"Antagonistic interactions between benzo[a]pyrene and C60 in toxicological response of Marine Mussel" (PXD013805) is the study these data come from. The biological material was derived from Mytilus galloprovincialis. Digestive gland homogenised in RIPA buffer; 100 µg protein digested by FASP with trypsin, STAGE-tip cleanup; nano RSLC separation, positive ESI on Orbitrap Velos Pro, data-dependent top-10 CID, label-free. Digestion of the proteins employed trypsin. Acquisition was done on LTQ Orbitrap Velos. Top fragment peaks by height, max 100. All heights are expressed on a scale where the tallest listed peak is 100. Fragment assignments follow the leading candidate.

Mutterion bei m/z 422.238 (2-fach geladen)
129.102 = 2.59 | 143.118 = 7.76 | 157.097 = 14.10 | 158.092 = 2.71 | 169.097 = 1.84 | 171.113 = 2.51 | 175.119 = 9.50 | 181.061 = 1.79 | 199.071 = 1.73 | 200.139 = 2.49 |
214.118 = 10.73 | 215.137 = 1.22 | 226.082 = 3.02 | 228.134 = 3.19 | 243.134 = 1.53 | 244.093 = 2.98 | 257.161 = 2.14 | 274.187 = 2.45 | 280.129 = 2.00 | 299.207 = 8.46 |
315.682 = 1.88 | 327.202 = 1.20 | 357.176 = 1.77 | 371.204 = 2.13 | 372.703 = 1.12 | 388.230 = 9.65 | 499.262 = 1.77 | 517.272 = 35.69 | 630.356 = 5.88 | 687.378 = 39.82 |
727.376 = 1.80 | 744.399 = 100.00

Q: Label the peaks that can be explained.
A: y1 (175.12), y2 (274.19), y3 (388.23), y4 (517.27), y5 (630.36), y5^2+ (315.68), y6 (687.38), y7 (744.40), y7^2+ (372.70), b2 (157.10), b3 (214.12), b4 (327.20), y1-17 (158.09), y2-17 (257.16), y3-17 (371.20), y4-18 (499.26), y7-17 (727.38), a2 (129.10), a4 (299.21), internal GL-28 (143.12), internal GL (171.11), internal LE-28 (215.14), internal EN-18 (226.08), internal GGL (228.13), internal LE (243.13), internal EN (244.09), internal LEN (357.18)

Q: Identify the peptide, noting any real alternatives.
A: VGGLENVR 99%

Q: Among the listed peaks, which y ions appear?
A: y1, y2, y3, y4, y5, y6 and y7.